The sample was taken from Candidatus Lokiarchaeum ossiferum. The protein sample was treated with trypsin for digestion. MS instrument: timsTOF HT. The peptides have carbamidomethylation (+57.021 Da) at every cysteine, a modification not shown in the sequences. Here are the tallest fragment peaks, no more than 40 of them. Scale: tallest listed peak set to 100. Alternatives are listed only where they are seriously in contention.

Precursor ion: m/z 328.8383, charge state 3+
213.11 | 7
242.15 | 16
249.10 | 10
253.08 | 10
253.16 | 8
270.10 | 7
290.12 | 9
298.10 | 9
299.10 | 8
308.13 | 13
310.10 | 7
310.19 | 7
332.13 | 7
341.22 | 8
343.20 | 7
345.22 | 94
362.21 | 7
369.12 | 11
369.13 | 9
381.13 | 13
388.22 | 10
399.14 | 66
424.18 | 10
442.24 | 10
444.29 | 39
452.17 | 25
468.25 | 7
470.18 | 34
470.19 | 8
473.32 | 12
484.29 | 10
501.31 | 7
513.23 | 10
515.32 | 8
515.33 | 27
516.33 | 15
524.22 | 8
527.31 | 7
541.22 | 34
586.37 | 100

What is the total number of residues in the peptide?
9 residues in total.

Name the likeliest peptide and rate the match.
TCHAAVVAR 0.99

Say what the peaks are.
y3+ (345.22), y4+ (444.29), y5+ (515.33), y6+ (586.37), y7++ (362.21), y8++ (442.24), b3+ (399.14), b4+ (470.18), b5+ (541.22), b3-H2O+ (381.13), b4-H2O+ (452.17), AAV internal (242.15), CHA internal (369.13)